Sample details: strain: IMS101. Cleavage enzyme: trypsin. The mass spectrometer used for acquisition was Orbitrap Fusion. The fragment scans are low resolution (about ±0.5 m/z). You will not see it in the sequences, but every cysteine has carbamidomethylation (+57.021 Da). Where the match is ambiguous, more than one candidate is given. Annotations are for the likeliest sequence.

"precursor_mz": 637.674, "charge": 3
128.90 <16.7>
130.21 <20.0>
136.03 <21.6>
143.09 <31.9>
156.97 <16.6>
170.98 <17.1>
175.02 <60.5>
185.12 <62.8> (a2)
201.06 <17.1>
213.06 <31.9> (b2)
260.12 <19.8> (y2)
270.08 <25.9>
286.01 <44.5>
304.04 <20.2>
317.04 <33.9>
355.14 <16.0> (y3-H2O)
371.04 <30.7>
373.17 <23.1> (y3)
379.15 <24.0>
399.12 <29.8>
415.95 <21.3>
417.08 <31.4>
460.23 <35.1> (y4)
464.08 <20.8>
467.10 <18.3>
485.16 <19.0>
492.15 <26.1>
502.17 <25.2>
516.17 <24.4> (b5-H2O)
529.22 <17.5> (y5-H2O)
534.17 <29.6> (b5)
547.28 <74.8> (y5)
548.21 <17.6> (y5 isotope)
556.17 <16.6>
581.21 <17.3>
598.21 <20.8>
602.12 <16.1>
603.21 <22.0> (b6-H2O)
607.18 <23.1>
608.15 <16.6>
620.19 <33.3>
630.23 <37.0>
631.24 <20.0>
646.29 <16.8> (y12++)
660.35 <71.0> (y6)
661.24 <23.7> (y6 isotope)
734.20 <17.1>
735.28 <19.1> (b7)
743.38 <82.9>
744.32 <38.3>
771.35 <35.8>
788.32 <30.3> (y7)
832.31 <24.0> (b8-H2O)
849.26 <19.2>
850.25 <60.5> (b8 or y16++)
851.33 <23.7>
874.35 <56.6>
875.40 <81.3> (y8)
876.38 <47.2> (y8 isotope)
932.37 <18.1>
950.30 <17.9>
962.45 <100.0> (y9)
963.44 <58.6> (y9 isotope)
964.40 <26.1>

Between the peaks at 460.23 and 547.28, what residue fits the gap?
The residue matching the gap of 87.05 is serine (S), residue mass 87.03.

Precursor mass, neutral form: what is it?
Neutral mass: 1910.000 Da; formula: (m/z − 1.00728) × 3.

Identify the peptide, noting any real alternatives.
VLSSFSNDVSSQLSSLLK
Match probability: 99%

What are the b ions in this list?
b2, b5 and b7.

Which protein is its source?
Late competence development protein ComFB (Tery_1169, Q116P4), residues 149 to 166.